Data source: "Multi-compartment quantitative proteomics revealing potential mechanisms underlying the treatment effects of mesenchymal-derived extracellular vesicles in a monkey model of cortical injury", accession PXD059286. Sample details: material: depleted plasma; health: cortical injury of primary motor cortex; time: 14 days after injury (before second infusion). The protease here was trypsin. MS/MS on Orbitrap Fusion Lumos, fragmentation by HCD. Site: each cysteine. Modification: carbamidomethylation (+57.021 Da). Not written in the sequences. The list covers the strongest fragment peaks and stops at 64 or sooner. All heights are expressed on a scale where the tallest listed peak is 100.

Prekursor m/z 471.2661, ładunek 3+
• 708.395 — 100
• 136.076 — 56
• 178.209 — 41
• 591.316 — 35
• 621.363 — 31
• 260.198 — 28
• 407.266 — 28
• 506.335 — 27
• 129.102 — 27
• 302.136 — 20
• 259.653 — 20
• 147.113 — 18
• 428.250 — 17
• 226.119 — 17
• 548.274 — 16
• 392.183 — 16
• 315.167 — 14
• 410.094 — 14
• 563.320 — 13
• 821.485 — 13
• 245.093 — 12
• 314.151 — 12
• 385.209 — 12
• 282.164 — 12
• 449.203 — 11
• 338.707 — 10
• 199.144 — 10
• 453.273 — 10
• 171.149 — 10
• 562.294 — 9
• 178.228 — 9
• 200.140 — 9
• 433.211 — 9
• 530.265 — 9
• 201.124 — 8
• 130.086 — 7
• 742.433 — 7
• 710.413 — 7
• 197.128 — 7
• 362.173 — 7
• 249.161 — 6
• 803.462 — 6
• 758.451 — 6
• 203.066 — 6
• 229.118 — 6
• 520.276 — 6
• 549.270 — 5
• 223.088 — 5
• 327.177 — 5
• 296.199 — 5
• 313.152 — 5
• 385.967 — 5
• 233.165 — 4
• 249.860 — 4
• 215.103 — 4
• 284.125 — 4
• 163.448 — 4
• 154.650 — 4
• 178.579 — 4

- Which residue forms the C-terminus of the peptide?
  Lysine, written K.

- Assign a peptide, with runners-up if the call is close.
  AKDLYLSDVFLK
Certainty: high, 99%

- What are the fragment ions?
  129.102 is y1-18; 130.086 is y1-17; 136.076 is Y immonium; 147.113 is y1; 200.140 is b2; 201.124 is internal LS; 203.066 is internal SD; 215.103 is internal DV; 229.118 is internal DL; 260.198 is y2; 284.125 is internal SDV-18; 302.136 is internal SDV; 315.167 is b3; 362.173 is internal DVF; 392.183 is internal DLY; 407.266 is y3; 428.250 is b4; 449.203 is internal SDVF; 506.335 is y4; 520.276 is internal KDLY; 563.320 is a5; 591.316 is b5; 621.363 is y5; 708.395 is y6; 803.462 is y7-18; 821.485 is y7